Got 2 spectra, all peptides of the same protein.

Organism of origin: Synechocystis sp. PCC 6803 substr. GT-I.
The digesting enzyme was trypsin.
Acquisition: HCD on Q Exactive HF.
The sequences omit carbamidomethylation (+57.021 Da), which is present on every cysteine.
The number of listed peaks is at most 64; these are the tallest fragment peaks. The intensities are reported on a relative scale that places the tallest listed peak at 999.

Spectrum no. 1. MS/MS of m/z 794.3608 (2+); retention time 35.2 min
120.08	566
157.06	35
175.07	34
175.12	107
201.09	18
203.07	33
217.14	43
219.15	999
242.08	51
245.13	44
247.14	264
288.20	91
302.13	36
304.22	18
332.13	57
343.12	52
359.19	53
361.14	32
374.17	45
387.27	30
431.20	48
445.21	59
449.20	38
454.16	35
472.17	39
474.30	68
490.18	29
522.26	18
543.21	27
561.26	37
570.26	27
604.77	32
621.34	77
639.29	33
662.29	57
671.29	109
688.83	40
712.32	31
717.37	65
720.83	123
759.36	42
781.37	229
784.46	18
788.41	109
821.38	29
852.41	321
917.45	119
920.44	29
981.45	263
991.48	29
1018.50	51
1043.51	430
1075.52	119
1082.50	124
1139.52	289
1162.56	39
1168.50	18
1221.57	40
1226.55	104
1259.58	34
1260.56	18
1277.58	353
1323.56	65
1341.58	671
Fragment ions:
| m/z | ion |
|---|---|
| 175.12 | y1 |
| 288.20 | y2 |
| 387.27 | y3 |
| 474.30 | y4 |
| 621.34 | y5 |
| 781.37 | y6 |
| 852.41 | y7 |
| 981.45 | y8 |
| 1082.50 | y9 |
| 1139.52 | y10 |
| 570.26 | y10(2+) |
| 1226.55 | y11 |
| 1341.58 | y12 |
| 671.29 | y12(2+) |
| 720.83 | y13(2+) |
| 247.14 | b2 |
| 449.20 | b4 |
| 717.37 | y6-CH4SO |
| 788.41 | y7-CH4SO |
| 917.45 | y8-CH4SO |
| 1018.50 | y9-CH4SO |
| 1075.52 | y10-CH4SO |
| 561.26 | y10-H2O(2+) |
| 1162.56 | y11-CH4SO |
| 604.77 | y11-H2O(2+) |
| 1277.58 | y12-CH4SO |
| 1323.56 | y12-H2O |
| 639.29 | y12-CH4SO(2+) |
| 662.29 | y12-H2O(2+) |
| 688.83 | y13-CH4SO(2+) |
| 431.20 | b4-H2O |
| 219.15 | a2 |
| 175.07 | N(deam)S-CO internal |
| 201.09 | EA internal |
| 203.07 | N(deam)S internal |
| 302.13 | VN(deam)S internal |
| 361.14 | N(deam)SGT internal |
| 120.08 | Imm-F |
Match: FVN(deam)SGTEACM(ox)SVLR [very strong, 99%]

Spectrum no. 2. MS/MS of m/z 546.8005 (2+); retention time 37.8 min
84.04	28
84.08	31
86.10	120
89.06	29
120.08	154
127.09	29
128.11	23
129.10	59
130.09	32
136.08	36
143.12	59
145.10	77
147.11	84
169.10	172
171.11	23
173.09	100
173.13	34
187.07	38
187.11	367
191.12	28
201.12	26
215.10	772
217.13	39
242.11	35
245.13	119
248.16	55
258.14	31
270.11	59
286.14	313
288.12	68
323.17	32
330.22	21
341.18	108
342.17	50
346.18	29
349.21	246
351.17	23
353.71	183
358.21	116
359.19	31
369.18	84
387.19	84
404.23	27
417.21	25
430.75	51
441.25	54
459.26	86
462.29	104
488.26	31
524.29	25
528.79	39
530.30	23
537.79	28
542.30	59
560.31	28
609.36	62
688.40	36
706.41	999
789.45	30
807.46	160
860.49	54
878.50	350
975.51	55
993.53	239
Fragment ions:
| m/z | ion |
|---|---|
| 147.11 | y1 |
| 248.16 | y2 |
| 349.21 | y3 |
| 462.29 | y4 |
| 609.36 | y5 |
| 706.41 | y6 |
| 353.71 | y6(2+) |
| 807.46 | y7 |
| 404.23 | y7(2+) |
| 878.50 | y8 |
| 993.53 | y9 |
| 215.10 | b2 |
| 286.14 | b3 |
| 387.19 | b4 |
| 129.10 | y1-H2O |
| 130.09 | y1-NH3 |
| 688.40 | y6-H2O |
| 789.45 | y7-H2O |
| 860.49 | y8-H2O |
| 430.75 | y8-H2O(2+) |
| 975.51 | y9-H2O |
| 488.26 | y9-H2O(2+) |
| 369.18 | b4-H2O |
| 187.11 | a2 |
| 258.14 | a3 |
| 359.19 | a4 |
| 537.79 | p-H2O(2+) |
| 145.10 | AT-CO internal |
| 173.09 | AT internal |
| 187.07 | N(deam)A internal |
| 217.13 | PF-CO internal |
| 245.13 | PF internal |
| 270.11 | N(deam)AT-H2O internal |
| 288.12 | N(deam)AT internal |
| 346.18 | TPF internal |
| 358.21 | PFI internal |
| 417.21 | ATPF internal |
| 459.26 | TPFI internal |
| 560.31 | PFITT internal |
| 84.08 | Imm-K-NH3 |
| 86.10 | Imm-L/I |
| 120.08 | Imm-F |
Match: VN(deam)ATPFITTK [very strong, 99%]

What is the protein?
Glutamate-1-semialdehyde 2,1-aminomutase (hemL, Q55665).

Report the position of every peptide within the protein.
VNATPFITTK (2-11), FVNSGTEACMSVLR (119-132).

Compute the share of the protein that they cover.
They account for 24 of the protein's 433 residues (6%).